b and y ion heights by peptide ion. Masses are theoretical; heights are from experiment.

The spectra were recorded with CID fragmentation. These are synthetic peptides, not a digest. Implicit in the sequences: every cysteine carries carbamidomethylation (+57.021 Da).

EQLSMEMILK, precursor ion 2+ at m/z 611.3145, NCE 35
258.11	60	b2
260.20	203	y2
371.19	42	b3
373.28	126	y3
382.71	2	y6++
426.22	3	y7++
458.22	11	b4
482.76	152	y8++
504.32	342	y4
546.79	18	y9++
589.27	40	b5
633.36	854	y5
718.31	11	b6
764.40	562	y6
849.35	10	b7
851.44	999	y7
962.43	28	b8
964.52	437	y8
1075.52	30	b9
1092.58	8	y9

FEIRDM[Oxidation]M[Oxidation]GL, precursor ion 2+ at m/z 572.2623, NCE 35
189.12	54	y2
277.12	566	b2
331.17	1	b5++
336.16	146	y3
377.66	2	y6++
390.20	63	b3
404.69	37	b6++
434.21	55	y7++
478.20	364	b7++
483.19	206	y4
498.73	85	y8++
506.71	656	b8++
546.30	280	b4
598.22	135	y5
661.33	188	b5
754.32	442	y6
808.37	267	b6
867.41	999	y7
955.40	142	b7
996.45	55	y8
1012.42	94	b8

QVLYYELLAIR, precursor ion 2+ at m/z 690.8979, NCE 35
228.13	84	b2
288.20	156	y2
293.21	15	y5++
341.22	126	b3
357.73	1	y6++
359.24	490	y3
439.26	6	y7++
472.32	331	y4
504.28	76	b4
520.79	75	y8++
585.41	283	y5
667.34	47	b5
714.45	480	y6
796.39	40	b6
877.51	999	y7
909.47	70	b7
1022.56	145	b8
1040.58	517	y8
1093.59	75	b9
1153.66	668	y9
1206.68	58	b10
1252.73	9	y10

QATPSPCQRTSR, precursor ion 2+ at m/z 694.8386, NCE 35
200.10	54	b2
262.15	93	y2
301.15	95	b3
363.20	170	y3
404.20	35	y6++
452.72	156	y7++
513.74	21	b9++
519.30	18	y4
544.77	999	y9++
564.27	32	b10++
582.29	46	b6
595.29	430	y10++
607.78	215	b11++
630.81	372	y11++
647.36	188	y5
807.39	10	y6
870.38	63	b8
904.44	130	y7
991.47	66	y8
1026.48	68	b9
1088.53	164	y9
1127.53	33	b10
1189.57	39	y10
1214.56	314	b11
1260.61	14	y11

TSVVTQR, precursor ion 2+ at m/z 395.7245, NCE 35
175.12	51	y1
189.09	265	b2
252.15	2	y4++
288.16	162	b3
301.68	144	y5++
303.18	72	y2
345.20	28	y6++
387.22	584	b4
404.23	405	y3
488.27	46	b5
503.29	759	y4
602.36	999	y5
616.33	19	b6
689.39	42	y6

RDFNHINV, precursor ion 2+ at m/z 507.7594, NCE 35
232.13	149	y2
272.14	19	b2
335.66	250	b5++
345.21	76	y3
372.20	7	y6++
392.20	233	b6++
419.20	26	b3
449.22	999	b7++
482.27	39	y4
533.25	53	b4
596.32	6	y5
670.31	242	b5
743.38	15	y6
783.39	390	b6
897.43	6	b7